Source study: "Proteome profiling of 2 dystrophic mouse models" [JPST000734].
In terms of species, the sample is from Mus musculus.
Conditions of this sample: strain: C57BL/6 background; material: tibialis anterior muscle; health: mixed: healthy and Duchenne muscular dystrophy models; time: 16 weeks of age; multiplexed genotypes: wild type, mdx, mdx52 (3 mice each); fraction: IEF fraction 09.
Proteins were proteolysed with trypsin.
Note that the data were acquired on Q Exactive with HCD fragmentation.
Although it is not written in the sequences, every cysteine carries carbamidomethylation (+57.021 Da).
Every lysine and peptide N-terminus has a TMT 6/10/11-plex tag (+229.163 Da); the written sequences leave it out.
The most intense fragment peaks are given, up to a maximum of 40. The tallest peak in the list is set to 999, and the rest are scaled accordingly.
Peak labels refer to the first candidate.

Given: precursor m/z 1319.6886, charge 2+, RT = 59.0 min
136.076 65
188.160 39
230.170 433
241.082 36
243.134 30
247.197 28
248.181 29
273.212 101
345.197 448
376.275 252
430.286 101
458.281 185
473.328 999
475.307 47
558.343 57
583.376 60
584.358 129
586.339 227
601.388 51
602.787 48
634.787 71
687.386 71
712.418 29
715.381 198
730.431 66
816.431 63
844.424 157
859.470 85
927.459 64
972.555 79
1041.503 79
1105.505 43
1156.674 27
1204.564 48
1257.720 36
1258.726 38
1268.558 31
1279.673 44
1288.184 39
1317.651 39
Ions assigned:
136.076  immonium Y
230.170  cleaved tag
243.134  int IE
345.197  b1
376.275  y1
430.286  a2
458.281  b2
473.328  y2
558.343  a3
583.376  y3-H2O
584.358  y3-NH3
586.339  b3
601.388  y3
687.386  a4
712.418  y4-H2O
715.381  b4
730.431  y4
816.431  a5
844.424  b5
859.470  y5
927.459  b6-CH4SO
972.555  y6
1041.503  b7-CH4SO
1105.505  b7
1156.674  y8
1204.564  b8-CH4SO
1257.720  y9
1258.726  y9 iso1
1268.558  b8
1317.651  b9-CH4SO
Peptide: DLQEEM[Oxidation]NYITAIIEEQPK
Chance of being right: 99%
Modifications: oxidation on M6
Formula: C110[13C]8H190N24[15N]2O39S
Calculated mass: 2637.3613 Da
Precursor error: +0.5 ppm
Explained intensity: 90%
Bonds covered: 15 of 17
Source protein: Protein farnesyltransferase/geranylgeranyltransferase type-1 subunit alpha (Fnta, Q61239)
Location: 147-164
Taxon: Mus musculus
Precursor neutral mass: 2637.363 Da
Residues whose order the peaks leave open: M6-N7, A11-I12